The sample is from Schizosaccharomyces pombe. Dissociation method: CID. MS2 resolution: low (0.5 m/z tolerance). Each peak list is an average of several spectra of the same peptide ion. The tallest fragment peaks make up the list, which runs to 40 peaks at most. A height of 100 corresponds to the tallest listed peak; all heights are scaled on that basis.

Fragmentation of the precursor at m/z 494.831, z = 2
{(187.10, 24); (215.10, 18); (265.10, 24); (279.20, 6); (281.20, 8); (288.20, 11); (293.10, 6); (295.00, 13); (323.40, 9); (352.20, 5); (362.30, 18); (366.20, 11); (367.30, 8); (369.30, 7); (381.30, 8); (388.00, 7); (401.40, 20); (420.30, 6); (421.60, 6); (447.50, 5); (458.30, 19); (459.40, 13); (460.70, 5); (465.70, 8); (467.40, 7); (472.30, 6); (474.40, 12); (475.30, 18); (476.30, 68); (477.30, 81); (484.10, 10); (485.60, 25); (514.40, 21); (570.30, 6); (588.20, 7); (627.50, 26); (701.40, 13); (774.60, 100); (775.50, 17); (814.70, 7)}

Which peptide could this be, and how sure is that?
TLFLLLIR [very high]

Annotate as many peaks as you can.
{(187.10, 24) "a2"; (215.10, 18) "b2"; (265.10, 24) "?"; (279.20, 6) "?"; (281.20, 8) "?"; (288.20, 11) "y2"; (293.10, 6) "?"; (295.00, 13) "?"; (323.40, 9) "?"; (352.20, 5) "?"; (362.30, 18) "b3"; (366.20, 11) "?"; (367.30, 8) "?"; (369.30, 7) "?"; (381.30, 8) "?"; (388.00, 7) "y6^2+"; (401.40, 20) "y3"; (420.30, 6) "?"; (421.60, 6) "?"; (447.50, 5) "?"; (458.30, 19) "?"; (459.40, 13) "?"; (460.70, 5) "?"; (465.70, 8) "?"; (467.40, 7) "?"; (472.30, 6) "?"; (474.40, 12) "?"; (475.30, 18) "b4"; (476.30, 68) "?"; (477.30, 81) "?"; (484.10, 10) "?"; (485.60, 25) "?"; (514.40, 21) "y4"; (570.30, 6) "b5-H2O"; (588.20, 7) "?"; (627.50, 26) "y5"; (701.40, 13) "b6"; (774.60, 100) "y6"; (775.50, 17) "y6 M+1"; (814.70, 7) "b7"}

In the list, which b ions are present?
b2, b3, b4, b6 and b7.

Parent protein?
Cytochrome b translation regulator cbp8 (cbp8, Q10302), residues 244 to 251.